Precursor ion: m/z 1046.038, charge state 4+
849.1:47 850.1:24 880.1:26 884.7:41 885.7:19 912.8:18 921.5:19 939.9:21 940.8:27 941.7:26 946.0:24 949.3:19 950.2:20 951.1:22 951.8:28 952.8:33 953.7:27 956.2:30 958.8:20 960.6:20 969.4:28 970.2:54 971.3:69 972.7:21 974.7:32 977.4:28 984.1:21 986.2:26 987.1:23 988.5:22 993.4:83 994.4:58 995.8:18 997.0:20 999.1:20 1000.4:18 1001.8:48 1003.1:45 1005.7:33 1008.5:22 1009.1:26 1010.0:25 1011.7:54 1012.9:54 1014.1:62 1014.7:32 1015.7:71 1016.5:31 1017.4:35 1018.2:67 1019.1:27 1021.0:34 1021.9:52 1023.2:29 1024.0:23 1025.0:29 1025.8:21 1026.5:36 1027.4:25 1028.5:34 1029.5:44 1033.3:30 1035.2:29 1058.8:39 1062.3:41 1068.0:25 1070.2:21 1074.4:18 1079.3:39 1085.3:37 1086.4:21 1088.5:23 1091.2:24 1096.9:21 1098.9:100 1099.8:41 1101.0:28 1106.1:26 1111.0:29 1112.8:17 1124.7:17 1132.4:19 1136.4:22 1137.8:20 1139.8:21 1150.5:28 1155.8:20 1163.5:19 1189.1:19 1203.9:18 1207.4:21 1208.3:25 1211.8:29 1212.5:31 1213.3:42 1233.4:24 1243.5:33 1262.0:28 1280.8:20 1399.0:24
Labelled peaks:
y19++ 1098.9
y8+ or b19++ 993.4
y10+ or b23++ 1207.4
First choice: VAADTFTALKNPNAMLVNLEEGLAPTYQDVLYQAKQDK via the M+1 peak, about even; alternatively VAADTFTALKNPNAMLVNLEEGLAPTYQDVLYQAKQ(+0.98)DK, less likely; alternatively VAADTFTALKNPNAMLVNLEEGLAPTYQDVLYQ(+0.98)AKQDK, less likely

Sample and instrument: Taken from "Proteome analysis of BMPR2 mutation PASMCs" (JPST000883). Sample from Mus musculus. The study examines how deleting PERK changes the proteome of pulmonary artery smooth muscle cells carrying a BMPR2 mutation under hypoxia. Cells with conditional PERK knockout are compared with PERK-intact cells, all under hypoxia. Sample details: material: pulmonary artery smooth muscle cells; treatment: hypoxia. Digested with trypsin. Measurements were performed with Orbitrap Fusion ETD as the instrument. Fragment masses are of low resolution, good to about 0.5 m/z.